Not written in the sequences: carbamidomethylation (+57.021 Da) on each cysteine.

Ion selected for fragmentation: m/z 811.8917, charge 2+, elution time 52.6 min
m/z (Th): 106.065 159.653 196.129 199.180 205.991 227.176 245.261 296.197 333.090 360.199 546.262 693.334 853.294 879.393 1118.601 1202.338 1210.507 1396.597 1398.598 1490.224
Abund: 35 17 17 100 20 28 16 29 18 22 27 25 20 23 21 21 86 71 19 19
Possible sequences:
  IISVTDDWFADANR	probable, 90%
Elemental formula: C72H107N19O24
Calculated mass: 1621.7736 Da
Precursor error: -2.9 ppm
Explained intensity: 65%
Bonds covered: 6 of 13
Neutral mass: 1621.769 Da
Matched peaks: {"a2": 199.180, "b2": 227.176, "b3-H2O": 296.197, "y3": 360.199, "y5": 546.262, "y6": 693.334, "y7": 879.393, "y10": 1210.507, "y12": 1396.597}

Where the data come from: Enzymatic digestion was performed using trypsin. The peptides were measured on Q Exactive.